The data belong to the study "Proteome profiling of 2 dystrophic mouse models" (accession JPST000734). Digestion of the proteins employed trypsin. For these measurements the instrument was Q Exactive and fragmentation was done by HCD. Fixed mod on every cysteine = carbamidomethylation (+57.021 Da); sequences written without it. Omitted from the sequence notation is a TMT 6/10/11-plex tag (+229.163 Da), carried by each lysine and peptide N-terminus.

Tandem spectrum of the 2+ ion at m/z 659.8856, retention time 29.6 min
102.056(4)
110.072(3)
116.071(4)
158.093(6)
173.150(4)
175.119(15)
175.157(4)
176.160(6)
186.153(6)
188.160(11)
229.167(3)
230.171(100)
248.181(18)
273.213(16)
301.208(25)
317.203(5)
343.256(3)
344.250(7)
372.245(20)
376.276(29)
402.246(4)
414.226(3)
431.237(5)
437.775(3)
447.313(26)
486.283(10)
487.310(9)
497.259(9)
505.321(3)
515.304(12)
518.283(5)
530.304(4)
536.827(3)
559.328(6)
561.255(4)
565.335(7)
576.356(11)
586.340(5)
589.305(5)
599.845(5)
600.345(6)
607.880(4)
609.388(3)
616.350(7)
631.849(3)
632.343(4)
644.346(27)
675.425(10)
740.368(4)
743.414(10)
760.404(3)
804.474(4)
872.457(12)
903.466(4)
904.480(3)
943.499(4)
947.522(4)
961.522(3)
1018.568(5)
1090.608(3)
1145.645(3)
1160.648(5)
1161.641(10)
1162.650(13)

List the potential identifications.
AAE[+14.0157]EVEAK
Posterior probability: 90%
Not ruled out: none found

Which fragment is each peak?
102.056 imm E, 230.171 intact tag, 273.213 a1, 301.208 b1, 344.250 a2, 372.245 b2, 376.276 y1, 447.313 y2, 487.310 a3, 515.304 b3, 559.328 y3-NH3, 576.356 y3, 616.350 a4, 644.346 b4, 675.425 y4, 743.414 b5, 804.474 y5, 872.457 b6, 943.499 b7, 947.522 y6, 1018.568 y7

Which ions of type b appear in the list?
b1, b2, b3, b4, b5, b6 and b7.